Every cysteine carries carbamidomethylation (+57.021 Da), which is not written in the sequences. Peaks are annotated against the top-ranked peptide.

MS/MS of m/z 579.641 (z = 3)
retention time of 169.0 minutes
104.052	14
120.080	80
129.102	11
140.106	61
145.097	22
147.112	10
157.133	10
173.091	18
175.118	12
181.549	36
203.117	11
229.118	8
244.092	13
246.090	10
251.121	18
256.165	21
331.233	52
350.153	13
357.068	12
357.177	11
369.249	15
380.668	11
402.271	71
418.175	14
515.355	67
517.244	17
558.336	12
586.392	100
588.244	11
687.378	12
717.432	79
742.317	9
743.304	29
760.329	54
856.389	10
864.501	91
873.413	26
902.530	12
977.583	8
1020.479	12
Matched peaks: 147.112 y1+ +K, 331.233 y2+ +K(+56.03), 402.271 y3+ +A, 515.355 y4+ +I, 586.392 y5+ +A, 717.432 y6+ +M, 864.501 y7+ +F, 977.583 y8+ +I, 173.091 b2+ +TA, 418.175 b4+ +MN, 517.244 b5+ +V, 760.329 b7+ +NE, 873.413 b8+ +I, 1020.479 b9+ +F, 129.102 y1-H2O+, 742.317 b7-H2O+, 743.304 b7-NH3+, 856.389 b8-NH3+, 145.097 a2+, 244.092 NE internal, 246.090 MN internal, 256.165 AK(+56.03) internal, 350.153 FMA internal, 357.177 NEI internal, 369.249 IAK(+56.03) internal, 104.052 Imm-M, 120.080 Imm-F
Best hit: TAMNVNEIFMAIAK(+56.03)K
ID confidence: good
Modifications: propionylation on K14; Calculated monoisotopic mass: 1735.9001 Da; Intensity explained: 80%; Bonds covered: 11 of 14; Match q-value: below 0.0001; Protein match: Ras-related protein Rab-5C (RAB5C, P51148); Position in protein: 167-181; Protein's organism: Homo sapiens; Observed mass: 1735.901 Da; Residues the ladder does not order: T1-A2, M3-N4, N6-E7

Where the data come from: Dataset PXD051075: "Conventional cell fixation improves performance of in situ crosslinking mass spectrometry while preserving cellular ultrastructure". Organisms in this study: Escherichia coli and Homo sapiens. Recorded for this sample: strain: A549; material: cells; treatment: 4% formaldehyde fixation; dose: 1 mM labeling reagent; time: 30 min labeling; medium: Ham's F-12K with 10% FBS. The enzyme used for digestion was trypsin. Acquired on Orbitrap Eclipse with HCD.